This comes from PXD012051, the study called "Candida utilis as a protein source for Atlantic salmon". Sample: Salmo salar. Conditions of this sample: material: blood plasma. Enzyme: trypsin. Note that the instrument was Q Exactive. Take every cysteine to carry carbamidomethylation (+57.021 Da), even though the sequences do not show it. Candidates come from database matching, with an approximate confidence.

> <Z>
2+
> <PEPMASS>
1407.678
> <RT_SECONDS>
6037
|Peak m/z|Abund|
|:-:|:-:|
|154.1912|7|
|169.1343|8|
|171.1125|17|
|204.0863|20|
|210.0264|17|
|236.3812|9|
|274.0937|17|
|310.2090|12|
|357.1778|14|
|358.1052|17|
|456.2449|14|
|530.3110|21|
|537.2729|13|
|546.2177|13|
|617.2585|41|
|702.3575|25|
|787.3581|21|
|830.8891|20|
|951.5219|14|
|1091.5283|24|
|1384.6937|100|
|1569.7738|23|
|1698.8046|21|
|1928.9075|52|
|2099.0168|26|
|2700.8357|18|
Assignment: GLEMDAVAVTEEGQPYFFKGDHVFK
Posterior probability: 0.90
Alternative assignments: none
PTMs: none; Monoisotopic mass: 2813.3371 Da; Explained intensity: 64%; Cleavages seen: 11 of 24; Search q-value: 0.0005; Protein: Hemopexin (hpxa, A0A1S3PQV6); Position in protein: 54-78; Observed mass: 2813.341 Da
Peak assignments: {"y4": 530.3110, "y6 +GD": 702.3575, "y11": 1384.6937, "y13 +GQ": 1569.7738, "y14 +E": 1698.8046, "y16 +TE": 1928.9075, "y18 +AV": 2099.0168, "b2 +GL": 171.1125, "b5 +EMD": 546.2177, "b6 +A": 617.2585, "b8 +VA": 787.3581, "internal DAVA": 357.1778}